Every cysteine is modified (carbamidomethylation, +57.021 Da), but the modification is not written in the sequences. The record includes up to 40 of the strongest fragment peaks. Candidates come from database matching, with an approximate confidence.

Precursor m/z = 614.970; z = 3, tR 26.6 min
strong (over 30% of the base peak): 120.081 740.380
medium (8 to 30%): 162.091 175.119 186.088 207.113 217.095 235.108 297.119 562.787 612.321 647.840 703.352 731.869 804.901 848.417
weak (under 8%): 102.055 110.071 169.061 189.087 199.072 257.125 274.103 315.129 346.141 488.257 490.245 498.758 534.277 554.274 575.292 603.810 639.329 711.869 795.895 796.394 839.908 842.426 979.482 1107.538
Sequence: FSEGQAVGAHRQSGAGQR, very strong, 99%
Modifications: none
Backbone bonds with an ion: 13 of 17
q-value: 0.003
Measured neutral mass: 1841.888 Da
Order not fixed by the main ion series: H10-R11, G14-Q17
Fragment assignments:
| m/z | ion |
|---|---|
| 120.081 | imm(F) |
| 740.380 | y15²⁺ |
| 562.787 | y11²⁺ |
| 647.840 | y13²⁺ |
| 207.113 | a2 |
| 848.417 | y17²⁺ |
| 612.321 | y12²⁺ |
| 804.901 | y16²⁺ |
| 175.119 | y1 |
| 217.095 | b2-H2O |
| 186.088 | int(GQ) |
| 703.352 | y7 |
| 235.108 | b2 |
| 297.119 | int(EGQ-H2O) |
| 731.869 | y15-NH3²⁺ |
| 110.071 | imm(H) |
| 1107.538 | y11-NH3 |
| 257.125 | int(GQA) |
| 711.869 | y14²⁺ |
| 554.274 | y11-NH3²⁺ |
| 796.394 | y16-NH3²⁺ |
| 102.055 | imm(E) |
| 490.245 | y9-NH3²⁺ |
| 639.329 | y13-NH3²⁺ |
| 842.426 | y8-NH3 |
| 795.895 | y16-H2O²⁺ |
| 839.908 | y17-NH3²⁺ |
| 575.292 | y6 |
| 498.758 | y9²⁺ |
| 346.141 | b3-H2O |
| 603.810 | y12-NH3²⁺ |
| 315.129 | int(EGQ) |
| 979.482 | y9-NH3 |
| 488.257 | y5 |
| 534.277 | y10²⁺ |
| 274.103 | int(SEG) |

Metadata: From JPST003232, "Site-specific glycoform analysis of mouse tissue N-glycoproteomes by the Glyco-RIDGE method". Taxonomy: Mus musculus. The sample: material: stomach. Proteins were digested with trypsin. These spectra were measured on LTQ Orbitrap Velos.